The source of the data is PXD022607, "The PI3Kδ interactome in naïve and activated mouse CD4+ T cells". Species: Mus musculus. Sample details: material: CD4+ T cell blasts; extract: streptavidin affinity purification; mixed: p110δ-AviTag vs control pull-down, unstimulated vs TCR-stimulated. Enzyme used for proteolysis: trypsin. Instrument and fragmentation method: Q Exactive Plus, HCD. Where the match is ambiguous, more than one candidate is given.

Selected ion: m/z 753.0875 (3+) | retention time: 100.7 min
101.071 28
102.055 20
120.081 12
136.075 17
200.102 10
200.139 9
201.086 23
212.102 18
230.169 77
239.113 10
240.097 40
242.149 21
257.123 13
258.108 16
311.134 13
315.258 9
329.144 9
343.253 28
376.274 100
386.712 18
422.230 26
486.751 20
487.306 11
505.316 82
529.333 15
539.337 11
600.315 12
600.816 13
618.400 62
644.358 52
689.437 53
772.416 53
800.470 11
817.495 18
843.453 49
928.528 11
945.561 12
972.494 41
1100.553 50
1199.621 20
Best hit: (tmt)-LWDQAEQVLQQALEK(tmt)
Probability correct: 99%
Modified residues: a TMT 6/10/11-plex tag on the N-terminus and a TMT 6/10/11-plex tag on K15
Calculated monoisotopic mass: 2256.2520 Da
Share of listed intensity explained: 85%
Bonds covered: 14 of 14
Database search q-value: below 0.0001
Protein: Threonine--tRNA ligase, mitochondrial (Tars2, Q3UQ84)
Position in protein: 512-526
Organism: Mus musculus
Measured neutral mass: 2256.241 Da
Stretches of unproven order: none
Fragment assignments: 101.071: imm(Q), 102.055: imm(E), 200.102: internal QA, 201.086: internal AE, 230.169: whole tag, 240.097: internal EQ-H2O, 242.149: internal LQ, 257.123: internal QQ, 258.108: internal EQ, 311.134: internal QAE-H2O, 315.258: a1, 329.144: internal QAE, 343.253: b1, 376.274: y1, 487.306: y2-H2O, 505.316: y2, 529.333: b2, 618.400: y3, 644.358: b3, 689.437: y4, 772.416: b4, 800.470: y5-NH3, 817.495: y5, 843.453: b5, 928.528: y6-NH3, 945.561: y6, 972.494: b6, 1100.553: b7, 1199.621: b8